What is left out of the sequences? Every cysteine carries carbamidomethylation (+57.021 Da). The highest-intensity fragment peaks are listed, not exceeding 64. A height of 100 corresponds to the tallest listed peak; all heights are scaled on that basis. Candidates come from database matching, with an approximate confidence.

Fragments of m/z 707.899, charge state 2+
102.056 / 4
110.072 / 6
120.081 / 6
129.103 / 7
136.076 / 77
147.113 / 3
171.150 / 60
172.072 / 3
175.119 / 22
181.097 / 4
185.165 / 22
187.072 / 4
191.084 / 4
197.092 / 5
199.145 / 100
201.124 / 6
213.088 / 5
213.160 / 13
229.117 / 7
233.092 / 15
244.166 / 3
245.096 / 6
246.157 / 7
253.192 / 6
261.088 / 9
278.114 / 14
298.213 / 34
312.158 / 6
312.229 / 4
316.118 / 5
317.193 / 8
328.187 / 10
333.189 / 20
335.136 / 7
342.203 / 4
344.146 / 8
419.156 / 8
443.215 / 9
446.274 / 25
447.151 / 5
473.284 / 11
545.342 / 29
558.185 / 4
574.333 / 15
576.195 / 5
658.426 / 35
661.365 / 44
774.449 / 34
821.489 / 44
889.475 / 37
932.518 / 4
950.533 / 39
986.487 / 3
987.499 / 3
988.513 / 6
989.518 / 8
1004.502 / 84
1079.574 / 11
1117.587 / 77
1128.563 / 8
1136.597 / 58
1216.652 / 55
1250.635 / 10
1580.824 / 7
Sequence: VVVLDDLSTGVAAR (confidence 99%)
Elemental formula: C61H107N17O21
Explained intensity: 56%
Residues the ladder does not order: G10-V11
Marked peaks: 171.150 [a2+]; 175.119 [y1+]; 185.165 [VL-CO internal]; 199.145 [b2+]; 201.124 [LS internal]; 213.160 [VL internal]; 229.117 [LD internal]; 246.157 [y2+]; 298.213 [b3+]; 312.229 [VVL internal]; 317.193 [y3+]; 328.187 [VLD internal]; 344.146 [LDD internal]; 443.215 [VLDD internal]; 473.284 [y5+]; 574.333 [y6+]; 661.365 [y7+]; 774.449 [y8+]; 889.475 [y9+]; 986.487 [y10-H2O+]; 987.499 [y10-H2O+ iso1]; 1004.502 [y10+]; 1117.587 [y11+]; 1216.652 [y12+]

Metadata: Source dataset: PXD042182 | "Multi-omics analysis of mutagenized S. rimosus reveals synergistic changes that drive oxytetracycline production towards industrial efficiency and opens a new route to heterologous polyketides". The origin of the sample is Streptomyces rimosus subsp. rimosus. The sample: material: cells. The protease here was trypsin. Data were collected on Q Exactive HF. Fragments with a clear isotope pattern were recalculated as singly charged ions.